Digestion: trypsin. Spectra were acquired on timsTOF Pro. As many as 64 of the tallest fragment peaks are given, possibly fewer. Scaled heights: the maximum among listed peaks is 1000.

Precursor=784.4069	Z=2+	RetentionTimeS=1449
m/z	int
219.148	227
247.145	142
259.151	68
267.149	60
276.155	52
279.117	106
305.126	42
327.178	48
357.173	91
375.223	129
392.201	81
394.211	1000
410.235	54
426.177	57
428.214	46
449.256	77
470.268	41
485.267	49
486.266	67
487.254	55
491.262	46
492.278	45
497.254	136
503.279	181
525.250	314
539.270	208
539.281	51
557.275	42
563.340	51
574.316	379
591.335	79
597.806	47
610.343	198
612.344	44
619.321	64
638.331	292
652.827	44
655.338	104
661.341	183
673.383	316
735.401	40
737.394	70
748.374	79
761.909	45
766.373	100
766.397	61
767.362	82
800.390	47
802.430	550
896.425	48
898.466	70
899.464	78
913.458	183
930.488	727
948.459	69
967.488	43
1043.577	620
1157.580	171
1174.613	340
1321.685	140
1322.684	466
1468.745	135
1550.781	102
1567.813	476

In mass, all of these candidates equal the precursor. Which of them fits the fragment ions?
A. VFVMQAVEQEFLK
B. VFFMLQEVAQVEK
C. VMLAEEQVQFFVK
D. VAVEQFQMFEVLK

Answer: B
Matching b and y ions: 4 for A, 17 for B, 1 for C and 1 for D.

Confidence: probable, 90%
Annotation: b3 (394.211); y8 (930.488); y9 (1043.577); y7 (802.430); prec (1567.813); y5 (574.316); y10 (1174.613); y6 (673.383); b4 (525.250); b5 (638.331); a2 (219.148); FFML internal (539.270); a5 (610.343); y11++ (661.341); y8-NH3 (913.458); y4 (503.279); y10-NH3 (1157.580); b2 (247.145); y11 (1321.685); a4 (497.254); y12 (1468.745); y3 (375.223); FM internal (279.117); QEV internal (357.173); FML internal (392.201); b6-H2O (748.374); b6 (766.397); y2 (276.155); y4-H2O (485.267); QEVA internal (428.214); y11-NH3++ (652.827)